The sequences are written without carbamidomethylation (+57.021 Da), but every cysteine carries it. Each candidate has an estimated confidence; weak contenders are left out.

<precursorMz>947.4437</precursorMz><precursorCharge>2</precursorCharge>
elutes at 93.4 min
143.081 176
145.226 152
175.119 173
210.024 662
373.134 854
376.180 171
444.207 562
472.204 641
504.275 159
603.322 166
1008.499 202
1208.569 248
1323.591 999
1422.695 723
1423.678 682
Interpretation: AADDVVDAEFEEVKDNK, probability 99%
Calculated monoisotopic mass: 1892.8640 Da
Precursor mass error: +4.7 ppm
Explained intensity: 72%
Cleavages seen: 8 of 16
Organism: Pseudomonas aeruginosa
Precursor neutral mass: 1892.873 Da
Order not shown by the fragments: A8-E9, F10-V13, D15-K17
What each peak is: b2+ at 143.081; b4+ at 373.134; y3+ at 376.180; a5+ at 444.207; b5+ at 472.204; y4+ at 504.275; y8+ at 1008.499; y10+ at 1208.569; y11+ at 1323.591; y12+ at 1422.695

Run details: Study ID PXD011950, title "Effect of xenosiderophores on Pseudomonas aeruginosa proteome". Origin (species): Pseudomonas aeruginosa PAO1. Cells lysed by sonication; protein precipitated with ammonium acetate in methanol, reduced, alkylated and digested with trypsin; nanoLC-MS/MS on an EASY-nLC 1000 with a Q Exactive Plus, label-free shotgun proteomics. Recorded for this sample: strain: PAO1; material: cell lysate; medium: iron-starvation medium. The enzyme used for digestion was trypsin.